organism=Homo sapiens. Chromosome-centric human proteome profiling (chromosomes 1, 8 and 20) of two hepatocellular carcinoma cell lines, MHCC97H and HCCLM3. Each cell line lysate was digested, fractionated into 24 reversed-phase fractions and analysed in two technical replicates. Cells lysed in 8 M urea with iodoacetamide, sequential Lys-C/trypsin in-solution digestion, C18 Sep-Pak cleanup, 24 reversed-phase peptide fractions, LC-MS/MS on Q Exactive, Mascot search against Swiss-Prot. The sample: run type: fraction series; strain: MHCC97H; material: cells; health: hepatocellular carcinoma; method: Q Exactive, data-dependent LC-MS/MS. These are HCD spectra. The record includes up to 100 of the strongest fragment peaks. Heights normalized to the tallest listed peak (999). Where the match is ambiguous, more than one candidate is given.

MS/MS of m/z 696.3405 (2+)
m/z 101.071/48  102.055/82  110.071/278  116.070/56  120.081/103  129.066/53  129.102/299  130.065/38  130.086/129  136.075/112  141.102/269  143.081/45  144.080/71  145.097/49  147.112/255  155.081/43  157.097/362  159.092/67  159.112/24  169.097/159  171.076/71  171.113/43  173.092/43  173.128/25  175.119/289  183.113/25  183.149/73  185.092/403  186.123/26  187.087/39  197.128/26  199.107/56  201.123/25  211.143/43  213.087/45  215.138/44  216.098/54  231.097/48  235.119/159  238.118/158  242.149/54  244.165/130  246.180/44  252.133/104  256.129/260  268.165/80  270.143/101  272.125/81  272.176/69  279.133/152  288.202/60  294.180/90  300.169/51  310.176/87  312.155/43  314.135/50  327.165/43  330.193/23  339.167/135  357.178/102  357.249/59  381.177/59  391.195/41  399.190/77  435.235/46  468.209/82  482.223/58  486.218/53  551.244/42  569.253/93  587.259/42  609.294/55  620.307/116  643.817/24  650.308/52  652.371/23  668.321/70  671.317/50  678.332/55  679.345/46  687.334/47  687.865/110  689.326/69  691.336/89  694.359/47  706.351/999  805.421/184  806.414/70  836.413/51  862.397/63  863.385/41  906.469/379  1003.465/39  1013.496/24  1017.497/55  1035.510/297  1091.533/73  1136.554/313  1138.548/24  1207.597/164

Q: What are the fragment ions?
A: 706.351 = y6, 185.092 = b2, 906.469 = y8, 157.097 = a2, 1136.554 = y10, 1035.510 = y9, 175.119 = y1, 141.102 = internal PA-CO, 256.129 = b3, 805.421 = y7, 1207.597 = y11, 169.097 = internal PA, 238.118 = b3-H2O, 339.167 = b4-H2O, 252.133 = internal PAT-H2O, 120.081 = F immonium, 357.178 = b4, 270.143 = internal PAT, 569.253 = b6-H2O, 468.209 = b5-H2O, 102.055 = E immonium, 268.165 = internal VPA, 668.321 = b7-H2O, 689.326 = y6-NH3, 1017.497 = y9-H2O, 609.294 = y5, 486.218 = b5, 836.413 = b9-H2O, 145.097 = internal AT-CO, 231.097 = internal TE, 687.334 = precursor-H2O^2+, 213.087 = internal TE-H2O, 155.081 = internal AT-H2O, 173.092 = internal AT, 587.259 = b6, 391.195 = y3, 197.128 = internal VP, 173.128 = internal TV-CO, 183.113 = internal TV-H2O, 201.123 = internal TV, 643.817 = y12-H2O^2+

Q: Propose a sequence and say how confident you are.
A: SPATETVPAFSER
Reliability: 99%

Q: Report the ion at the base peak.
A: The identity of the m/z 706.351 peak is y6: the last 6 residues (PAFSER), charge 1+.